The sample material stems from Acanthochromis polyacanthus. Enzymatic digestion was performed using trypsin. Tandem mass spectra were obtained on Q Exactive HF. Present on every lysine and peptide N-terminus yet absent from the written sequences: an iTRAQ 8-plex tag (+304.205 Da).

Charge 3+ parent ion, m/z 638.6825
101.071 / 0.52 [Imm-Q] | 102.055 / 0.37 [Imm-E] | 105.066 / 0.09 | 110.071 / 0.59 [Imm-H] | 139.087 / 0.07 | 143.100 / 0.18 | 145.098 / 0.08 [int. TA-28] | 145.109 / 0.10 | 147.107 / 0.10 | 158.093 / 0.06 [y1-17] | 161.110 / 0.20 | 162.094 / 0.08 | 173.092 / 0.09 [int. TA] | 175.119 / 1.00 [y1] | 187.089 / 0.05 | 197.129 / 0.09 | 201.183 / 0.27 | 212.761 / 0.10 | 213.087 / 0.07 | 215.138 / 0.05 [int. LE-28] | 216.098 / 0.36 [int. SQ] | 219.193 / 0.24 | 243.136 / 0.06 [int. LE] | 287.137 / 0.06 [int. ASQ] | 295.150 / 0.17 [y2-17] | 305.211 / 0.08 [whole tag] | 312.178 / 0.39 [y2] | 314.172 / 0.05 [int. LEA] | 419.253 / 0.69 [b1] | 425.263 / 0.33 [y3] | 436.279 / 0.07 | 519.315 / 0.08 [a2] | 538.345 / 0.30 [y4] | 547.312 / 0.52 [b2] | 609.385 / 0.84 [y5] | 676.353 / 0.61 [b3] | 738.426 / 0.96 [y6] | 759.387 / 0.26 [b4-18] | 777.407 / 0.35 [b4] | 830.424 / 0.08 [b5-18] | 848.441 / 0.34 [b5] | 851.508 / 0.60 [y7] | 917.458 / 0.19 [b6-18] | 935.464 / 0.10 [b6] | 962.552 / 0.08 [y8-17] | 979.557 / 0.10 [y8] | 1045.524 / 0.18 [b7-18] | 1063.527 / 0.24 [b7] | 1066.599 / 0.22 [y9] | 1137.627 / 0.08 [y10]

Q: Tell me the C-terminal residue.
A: Arginine (R).

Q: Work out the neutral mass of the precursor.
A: M = (m/z − 1.00728) × 3 = 1913.026 Da.

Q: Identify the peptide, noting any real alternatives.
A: NQETASQLEALLHR (0.99)